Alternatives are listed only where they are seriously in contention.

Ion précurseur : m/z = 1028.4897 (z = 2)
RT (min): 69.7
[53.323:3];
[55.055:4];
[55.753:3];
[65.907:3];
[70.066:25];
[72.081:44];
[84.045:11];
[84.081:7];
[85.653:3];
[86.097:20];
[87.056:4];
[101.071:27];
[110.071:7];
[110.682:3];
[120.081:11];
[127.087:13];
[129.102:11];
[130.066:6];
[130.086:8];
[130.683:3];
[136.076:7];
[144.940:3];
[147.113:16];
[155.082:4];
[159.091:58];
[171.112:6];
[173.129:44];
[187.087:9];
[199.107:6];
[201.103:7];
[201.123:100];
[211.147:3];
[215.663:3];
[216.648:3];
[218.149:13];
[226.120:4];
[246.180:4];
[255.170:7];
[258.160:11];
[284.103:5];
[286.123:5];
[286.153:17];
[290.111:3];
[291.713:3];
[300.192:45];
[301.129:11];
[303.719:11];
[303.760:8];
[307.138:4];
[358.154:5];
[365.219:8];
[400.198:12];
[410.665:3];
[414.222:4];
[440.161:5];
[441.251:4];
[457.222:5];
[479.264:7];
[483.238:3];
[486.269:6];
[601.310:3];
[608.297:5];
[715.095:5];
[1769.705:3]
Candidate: TVVWNGPMGVFEMENFAK
Estimated probability: 90%
Chemical formula: C94H138N22O26S2; Theoretical neutral mass: 2054.9594 Da; Explained intensity: 70%; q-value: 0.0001; Taxon: Fructobacillus tropaeoli; Residues whose order the peaks leave open: T1-V2, N5-M13
Marked peaks:
- 70.066: immonium P
- 72.081: immonium V
- 84.045: immonium E-H2O
- 84.081: immonium K-NH3
- 87.056: immonium N
- 120.081: immonium F
- 127.087: int GP-CO
- 129.102: y1-H2O
- 130.086: y1-NH3
- 147.113: y1
- 155.082: int GP
- 159.091: immonium W
- 173.129: a2
- 201.123: b2
- 218.149: y2
- 258.160: int VW-CO
- 286.123: int GPM
- 286.153: int VW
- 300.192: b3
- 301.129: int WN
- 365.219: y3
- 400.198: int VWN
- 457.222: int VWNG
- 479.264: y4
- 486.269: b4
- 608.297: y5

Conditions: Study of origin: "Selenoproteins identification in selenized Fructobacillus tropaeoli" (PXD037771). Material from Fructobacillus tropaeoli was analysed. Sample details: strain: CRL 2034; material: cell-free extract; medium: MRSf; time: 24 h growth; extract: size-exclusion chromatography selenium peak fraction, trypsin digest. For digestion, trypsin was used. Instrument used: Q Exactive HF. Fragmentation used: HCD.